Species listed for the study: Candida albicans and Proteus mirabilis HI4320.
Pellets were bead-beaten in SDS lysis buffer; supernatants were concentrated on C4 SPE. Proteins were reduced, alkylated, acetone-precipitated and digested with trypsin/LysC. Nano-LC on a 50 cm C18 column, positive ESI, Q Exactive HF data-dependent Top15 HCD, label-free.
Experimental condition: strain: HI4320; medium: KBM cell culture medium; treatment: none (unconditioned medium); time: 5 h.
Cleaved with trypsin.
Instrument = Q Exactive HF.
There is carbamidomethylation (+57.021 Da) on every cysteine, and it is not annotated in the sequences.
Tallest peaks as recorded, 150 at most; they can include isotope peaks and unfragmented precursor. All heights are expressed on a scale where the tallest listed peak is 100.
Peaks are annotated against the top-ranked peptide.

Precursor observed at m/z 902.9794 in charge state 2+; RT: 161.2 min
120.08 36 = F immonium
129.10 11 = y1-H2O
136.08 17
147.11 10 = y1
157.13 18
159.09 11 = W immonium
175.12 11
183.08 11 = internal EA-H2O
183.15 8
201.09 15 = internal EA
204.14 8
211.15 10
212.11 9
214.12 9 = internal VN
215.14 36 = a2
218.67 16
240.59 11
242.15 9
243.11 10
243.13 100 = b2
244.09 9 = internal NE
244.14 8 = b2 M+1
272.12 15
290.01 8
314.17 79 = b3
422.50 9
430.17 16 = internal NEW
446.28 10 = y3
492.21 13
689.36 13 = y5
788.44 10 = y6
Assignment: IEAIFGDTAVVNEWLK
Assignment confidence: fairly high, 90%
Modified residues: none
Calculated mass: 1803.9407 Da
Precursor mass error: +2.0 ppm
Backbone bonds with an ion: 6 of 15
Protein match: Arginine ABC transporter, substrate-binding protein (artI, B4ET20)
Organism: Proteus mirabilis
Precursor neutral mass: 1803.944 Da